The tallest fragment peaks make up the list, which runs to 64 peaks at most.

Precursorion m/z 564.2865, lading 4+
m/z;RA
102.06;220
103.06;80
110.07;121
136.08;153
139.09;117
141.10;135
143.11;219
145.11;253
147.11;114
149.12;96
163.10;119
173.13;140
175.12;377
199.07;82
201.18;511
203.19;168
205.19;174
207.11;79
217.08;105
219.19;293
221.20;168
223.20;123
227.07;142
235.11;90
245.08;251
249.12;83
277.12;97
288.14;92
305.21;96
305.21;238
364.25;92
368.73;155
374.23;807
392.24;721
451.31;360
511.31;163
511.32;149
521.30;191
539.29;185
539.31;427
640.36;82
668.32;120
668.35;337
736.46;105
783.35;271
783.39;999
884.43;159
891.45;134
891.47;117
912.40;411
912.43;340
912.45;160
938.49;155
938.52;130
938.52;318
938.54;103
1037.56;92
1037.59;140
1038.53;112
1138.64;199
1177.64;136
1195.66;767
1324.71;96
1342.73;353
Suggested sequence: [iTRAQ8plex]-SFEDEFGTVSDK[iTRAQ8plex]ER, 99%
Modifications: an iTRAQ 8-plex tag on the N-terminus and an iTRAQ 8-plex tag on K12
Calculated monoisotopic mass: 2253.1375 Da
Precursor mass error: -9.1 ppm
Matched intensity: 49%
Backbone bonds with an ion: 11 of 13
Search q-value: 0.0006
Observed mass: 2253.117 Da
Ions assigned: y1 = 175.12, int(ED-CO) = 217.08, int(ED-H2O) = 227.07, int(ED) = 245.08, int(FE-CO) = 249.12, int(FE) = 277.12, whole tag = 305.21, a1 = 364.25, y3++ = 368.73, b1 = 392.24, a2 = 511.32, b2-H2O = 521.30, b2 = 539.31, a3 = 640.36, b3 = 668.35, y3 = 736.46, b4 = 783.39, b5 = 912.43, y5 = 938.52, y6 = 1037.59, y7 = 1138.64, y8-H2O = 1177.64, y8 = 1195.66, y9-H2O = 1324.71, y9 = 1342.73

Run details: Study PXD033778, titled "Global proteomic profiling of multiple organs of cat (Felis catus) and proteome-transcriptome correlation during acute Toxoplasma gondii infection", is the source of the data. Sample source (organism): Felis catus. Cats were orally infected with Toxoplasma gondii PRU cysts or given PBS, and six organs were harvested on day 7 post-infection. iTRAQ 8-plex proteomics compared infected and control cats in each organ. Sample details: time: 7 days post-infection. The enzyme used for digestion was trypsin. Note that the instrument was TripleTOF 5600.